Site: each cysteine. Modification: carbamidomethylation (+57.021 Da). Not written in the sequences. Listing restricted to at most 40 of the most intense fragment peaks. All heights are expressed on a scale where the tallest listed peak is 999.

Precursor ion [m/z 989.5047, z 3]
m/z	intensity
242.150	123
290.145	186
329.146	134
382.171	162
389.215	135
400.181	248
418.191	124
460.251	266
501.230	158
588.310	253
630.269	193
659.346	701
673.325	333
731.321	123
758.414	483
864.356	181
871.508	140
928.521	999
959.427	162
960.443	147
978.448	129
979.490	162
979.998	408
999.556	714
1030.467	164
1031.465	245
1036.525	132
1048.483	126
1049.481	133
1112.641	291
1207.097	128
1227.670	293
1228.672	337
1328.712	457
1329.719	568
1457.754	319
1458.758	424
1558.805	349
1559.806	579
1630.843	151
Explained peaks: 1036.525 = b11-H2O, 1207.097 = y24²⁺, 242.150 = b2
Interpretation: LQAQLAEAASAGSQLAAMEVSSHALVQER
Assignment confidence: 0.60
Competing matches: none found
Precursor neutral mass: 2965.492 Da
Likely interfering peptide: SGTTATETDLAGLVAQAVDR, 2+, precursor 988.50. Ions: 290.145 = y2, 389.215 = y3, 418.191 = b5, 460.251 = y4, 588.310 = y5, 659.346 = y6, 758.414 = y7, 864.356 = b9, 928.521 = y9, 999.556 = y10, 1048.483 = b11, 1112.641 = y11, 1227.670 = y12, 1328.712 = y13, 1457.754 = y14, 1558.805 = y15

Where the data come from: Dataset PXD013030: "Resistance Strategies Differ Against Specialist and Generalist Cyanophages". The sample: organism: Synechococcus; treatment: uninfected. Protein digestion was performed with trypsin. Instrument and fragmentation method: Q Exactive, HCD.